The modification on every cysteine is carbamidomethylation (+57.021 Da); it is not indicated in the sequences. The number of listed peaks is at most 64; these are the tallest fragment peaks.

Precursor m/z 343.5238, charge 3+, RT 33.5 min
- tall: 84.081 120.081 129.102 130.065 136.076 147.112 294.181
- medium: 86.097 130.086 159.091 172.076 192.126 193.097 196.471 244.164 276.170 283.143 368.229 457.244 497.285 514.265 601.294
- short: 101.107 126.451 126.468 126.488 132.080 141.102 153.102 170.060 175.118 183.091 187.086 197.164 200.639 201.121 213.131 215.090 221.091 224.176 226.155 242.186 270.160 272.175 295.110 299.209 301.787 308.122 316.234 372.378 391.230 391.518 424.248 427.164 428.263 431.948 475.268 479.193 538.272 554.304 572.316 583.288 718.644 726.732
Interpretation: KLWSGYFK - 99%
Mods: none
Calculated mass: 1027.5491 Da
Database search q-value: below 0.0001
From protein: FAD-binding PCMH-type domain-containing protein (SMACR_03197, A0A8S9A2G7)
Location: 503-510
Species: Sordaria macrospora
Observed mass: 1027.550 Da
Peaks accounted for: 84.081 imm(K-NH3), 136.076 imm(Y), 129.102 y1-H2O, 120.081 imm(F), 294.181 y2, 147.112 y1, 514.265 y4, 159.091 imm(W), 130.086 y1-NH3, 86.097 imm(L/I), 457.244 y3, 193.097 int. GY-CO, 497.285 b4-H2O, 601.294 y5, 276.170 y2-H2O, 572.316 b5, 308.122 int. SGY, 242.186 b2, 221.091 int. GY, 101.107 a1, 428.263 b3, 224.176 b2-H2O, 554.304 b5-H2O, 583.288 y5-H2O

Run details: Material from Sordaria macrospora was analysed. Sample conditions: strain: R19027 (wild type); genotype: wild type; genome: PRJNA391581; material: mycelium; time: 7 days; medium: BMM liquid medium; method: trypsin digestion, pH 8. The protease here was trypsin.